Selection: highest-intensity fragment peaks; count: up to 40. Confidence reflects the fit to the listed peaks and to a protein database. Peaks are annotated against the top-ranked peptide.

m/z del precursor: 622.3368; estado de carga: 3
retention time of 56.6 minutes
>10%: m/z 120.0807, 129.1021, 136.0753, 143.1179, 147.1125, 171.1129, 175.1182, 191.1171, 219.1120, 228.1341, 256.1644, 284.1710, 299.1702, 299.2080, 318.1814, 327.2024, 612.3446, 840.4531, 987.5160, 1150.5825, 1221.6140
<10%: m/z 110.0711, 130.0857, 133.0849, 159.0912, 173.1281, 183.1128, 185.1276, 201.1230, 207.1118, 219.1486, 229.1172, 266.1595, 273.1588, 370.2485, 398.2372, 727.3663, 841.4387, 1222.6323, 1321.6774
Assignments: 147.1125 [y1], 284.1710 [y2], 612.3446 [y5], 727.3663 [y6], 840.4531 [y7], 987.5160 [y8], 1150.5825 [y9], 1221.6140 [y10], 219.1120 [b2], 318.1814 [b3], 129.1021 [y1-18], 130.0857 [y1-17], 266.1595 [y2-18], 191.1171 [a2], 143.1179 [int. VA-28], 171.1129 [int. VA], 201.1230 [int. LD-28], 228.1341 [int. VAG], 229.1172 [int. LD], 256.1644 [int. GVV], 327.2024 [int. VAGV], 110.0711 [H immonium], 120.0807 [F immonium], 136.0753 [Y immonium]
Candidates:
- AFVAGVVAYFLDNTLHK (confidence 0.99)
Elemental formula: C89H133N21O23
Calculated mass: 1863.9883 Da
Measured neutral mass: 1863.989 Da
Order taken from the database: A1-F2, A4-V7, N13-L15

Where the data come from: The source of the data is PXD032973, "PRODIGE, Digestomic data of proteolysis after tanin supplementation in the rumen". Species of origin: Medicago x varia. The enzyme used for digestion was trypsin.